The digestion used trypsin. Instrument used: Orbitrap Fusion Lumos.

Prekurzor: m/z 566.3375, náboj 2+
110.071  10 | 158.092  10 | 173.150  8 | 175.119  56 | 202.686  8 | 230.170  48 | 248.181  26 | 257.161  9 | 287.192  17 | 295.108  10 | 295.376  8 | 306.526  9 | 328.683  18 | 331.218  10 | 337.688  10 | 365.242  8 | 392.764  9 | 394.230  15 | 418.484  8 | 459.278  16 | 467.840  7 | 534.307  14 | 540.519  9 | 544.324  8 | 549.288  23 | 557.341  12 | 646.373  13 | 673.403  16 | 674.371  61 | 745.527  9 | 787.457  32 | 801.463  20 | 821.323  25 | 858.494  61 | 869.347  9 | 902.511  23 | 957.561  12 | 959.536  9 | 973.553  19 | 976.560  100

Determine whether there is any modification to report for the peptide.
Yes, this peptide carries a TMT 6/10/11-plex tag on the N-terminus.

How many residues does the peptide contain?
It has 8 residues.

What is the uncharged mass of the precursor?
1130.660 Da, found by subtracting 1.00728 from the m/z and multiplying the difference by 2.

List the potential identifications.
(+229.16)-TQSQLAVR, very strong, 99%

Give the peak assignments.
158.092: y1-NH3; 175.119: y1; 230.170: cleaved tag; 257.161: y2-NH3; 331.218: b1; 459.278: b2; 557.341: p-H2O^2; 646.373: a4; 673.403: y6; 674.371: b4; 787.457: b5; 801.463: y7; 858.494: b6; 957.561: b7

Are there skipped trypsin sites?
Missed cleavages: none.

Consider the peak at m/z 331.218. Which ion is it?
m/z 331.218 = b1; the first residue (T), charge 1+.

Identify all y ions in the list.
y1, y6 and y7.

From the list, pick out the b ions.
b1, b2, b4, b5, b6 and b7.